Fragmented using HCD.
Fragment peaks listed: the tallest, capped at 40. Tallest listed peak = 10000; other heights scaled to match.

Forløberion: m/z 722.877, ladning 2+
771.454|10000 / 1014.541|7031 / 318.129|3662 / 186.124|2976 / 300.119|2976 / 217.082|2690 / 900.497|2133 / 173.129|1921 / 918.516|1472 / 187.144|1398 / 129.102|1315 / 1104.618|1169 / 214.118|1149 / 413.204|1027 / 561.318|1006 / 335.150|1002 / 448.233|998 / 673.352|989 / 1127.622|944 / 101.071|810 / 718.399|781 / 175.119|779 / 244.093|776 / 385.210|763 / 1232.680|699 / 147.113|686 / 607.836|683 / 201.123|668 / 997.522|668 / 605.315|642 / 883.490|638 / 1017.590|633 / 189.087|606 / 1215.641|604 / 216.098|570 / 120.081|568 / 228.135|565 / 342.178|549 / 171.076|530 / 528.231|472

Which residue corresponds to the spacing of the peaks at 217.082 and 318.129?
A difference of 101.047 is observed; it matches threonine (T), residue mass 101.048.

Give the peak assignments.
175.119: y1+, 189.087: a2+, 216.098: NE-CO internal, 217.082: b2+, 228.135: IN internal, 244.093: NE internal, 300.119: b3-H2O+, 318.129: b3+, 335.150: y2+, 413.204: b4-H2O+, 448.233: y3+, 528.231: b5-NH3+, 561.318: y4+, 771.454: y6+, 900.497: y7+, 997.522: b9+, 1014.541: y8+, 1127.622: y9+

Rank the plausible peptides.
TDTINEPILLC[Carbamidomethyl]R
P(correct): 0.99

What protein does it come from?
Asparagine--tRNA ligase, cytoplasmic (NARS1, O43776), residues 428 to 439.

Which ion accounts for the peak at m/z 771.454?
m/z: 771.454 | Ion: y6+ | Description: the last 6 residues (PILLCR), charge 1+

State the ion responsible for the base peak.
The peak at m/z 771.454 belongs to y6+, i.e. the last 6 residues (PILLCR), charge 1+.

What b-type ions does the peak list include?
b2, b3 and b9.